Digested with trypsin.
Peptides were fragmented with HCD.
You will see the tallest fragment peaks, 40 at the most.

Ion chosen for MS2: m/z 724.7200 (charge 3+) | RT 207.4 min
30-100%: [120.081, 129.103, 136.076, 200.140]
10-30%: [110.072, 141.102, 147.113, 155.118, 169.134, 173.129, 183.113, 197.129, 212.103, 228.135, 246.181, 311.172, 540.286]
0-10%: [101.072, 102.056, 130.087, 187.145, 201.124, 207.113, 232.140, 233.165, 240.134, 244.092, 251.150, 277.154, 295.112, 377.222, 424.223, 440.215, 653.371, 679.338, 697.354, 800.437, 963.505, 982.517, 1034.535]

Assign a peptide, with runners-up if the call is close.
1. NIPVNEKETLAYFIYMVK (confidence 0.99)

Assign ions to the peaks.
147.113: y1+ +K, 246.181: y2+ +V, 377.222: y3+ +M, 540.286: y4+ +Y, 653.371: y5+ +I, 800.437: y6+ +F, 963.505: y7+ +Y, 1034.535: y8+ +A, 228.135: b2+ +NI, 129.103: y1-H2O+, 130.087: y1-NH3+, 200.140: a2+, 169.134: int(PV-CO), 197.129: int(PV), 244.092: int(NE), 277.154: int(IY), 295.112: int(YM), 311.172: int(PVN), 424.223: int(YFI), 440.215: int(PVNE), 697.354: int(PVNEKE), 102.056: immonium E, 120.081: immonium F, 136.076: immonium Y

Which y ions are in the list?
y1, y2, y3, y4, y5, y6, y7 and y8.

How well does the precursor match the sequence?
That is an error of +2.1 ppm, since the calculated m/z is 724.7185.

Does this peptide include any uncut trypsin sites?
1 in total, after K7.